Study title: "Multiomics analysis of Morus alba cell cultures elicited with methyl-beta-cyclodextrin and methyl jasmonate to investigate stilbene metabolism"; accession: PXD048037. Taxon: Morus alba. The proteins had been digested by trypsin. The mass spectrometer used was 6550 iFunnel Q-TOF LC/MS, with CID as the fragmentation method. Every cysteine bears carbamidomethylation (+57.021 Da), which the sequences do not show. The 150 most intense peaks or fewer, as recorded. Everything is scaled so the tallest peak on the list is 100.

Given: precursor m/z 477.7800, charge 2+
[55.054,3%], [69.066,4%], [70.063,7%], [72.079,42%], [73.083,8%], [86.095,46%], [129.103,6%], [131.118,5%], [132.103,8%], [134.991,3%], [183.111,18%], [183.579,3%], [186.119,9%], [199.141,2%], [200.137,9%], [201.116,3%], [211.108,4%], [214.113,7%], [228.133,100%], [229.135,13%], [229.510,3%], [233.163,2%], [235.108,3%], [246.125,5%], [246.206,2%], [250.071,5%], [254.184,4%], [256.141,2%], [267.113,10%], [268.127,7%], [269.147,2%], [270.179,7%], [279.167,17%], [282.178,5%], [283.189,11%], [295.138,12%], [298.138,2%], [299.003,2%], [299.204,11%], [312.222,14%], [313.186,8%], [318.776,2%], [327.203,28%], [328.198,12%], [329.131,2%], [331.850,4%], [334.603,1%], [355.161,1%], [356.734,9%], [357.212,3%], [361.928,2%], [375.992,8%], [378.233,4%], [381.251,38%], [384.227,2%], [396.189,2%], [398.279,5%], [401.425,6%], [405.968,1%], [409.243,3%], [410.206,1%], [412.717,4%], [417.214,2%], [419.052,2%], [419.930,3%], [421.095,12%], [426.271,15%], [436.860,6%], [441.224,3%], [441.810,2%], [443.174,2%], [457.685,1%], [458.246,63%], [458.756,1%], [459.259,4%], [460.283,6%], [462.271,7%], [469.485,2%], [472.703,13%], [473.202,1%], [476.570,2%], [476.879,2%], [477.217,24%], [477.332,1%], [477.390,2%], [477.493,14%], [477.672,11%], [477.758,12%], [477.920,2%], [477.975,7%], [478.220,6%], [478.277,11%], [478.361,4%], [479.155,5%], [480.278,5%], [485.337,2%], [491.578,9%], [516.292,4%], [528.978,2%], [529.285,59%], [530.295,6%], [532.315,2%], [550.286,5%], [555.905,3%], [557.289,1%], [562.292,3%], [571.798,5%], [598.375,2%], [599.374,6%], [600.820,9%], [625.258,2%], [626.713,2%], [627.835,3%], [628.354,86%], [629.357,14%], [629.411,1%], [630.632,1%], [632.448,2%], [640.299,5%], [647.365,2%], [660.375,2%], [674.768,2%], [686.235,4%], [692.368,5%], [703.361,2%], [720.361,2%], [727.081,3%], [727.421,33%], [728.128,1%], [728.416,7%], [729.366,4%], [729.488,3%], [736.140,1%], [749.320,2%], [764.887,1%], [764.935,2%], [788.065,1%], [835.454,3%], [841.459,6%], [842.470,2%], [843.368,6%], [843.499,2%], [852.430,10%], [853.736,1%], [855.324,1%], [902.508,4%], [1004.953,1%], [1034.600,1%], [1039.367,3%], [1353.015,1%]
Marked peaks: 70.063 = immonium P, 72.079 = immonium V, 73.083 = immonium V 13C, 86.095 = immonium L/I, 199.141 = VV internal, 200.137 = a2, 211.108 = b2-NH3, 228.133 = b2, 229.135 = b2 13C, 270.179 = VVA internal, 299.204 = a3, 313.186 = NVV internal, 327.203 = b3, 409.243 = b4-NH3, 412.717 = y7-NH3 2+, 426.271 = b4, 441.224 = y3-NH3, 458.246 = y3, 480.278 = b5-NH3, 529.285 = y4, 628.354 = y5, 629.357 = y5 13C, 727.421 = y6, 841.459 = y7, 842.470 = y7 13C
Peptide call: LNVVAPWR
Certainty: 99%
Also possible: none found
Modifications: none | Calculated monoisotopic mass: 953.5447 Da | Share of listed intensity explained: 49% | Observed mass: 953.545 Da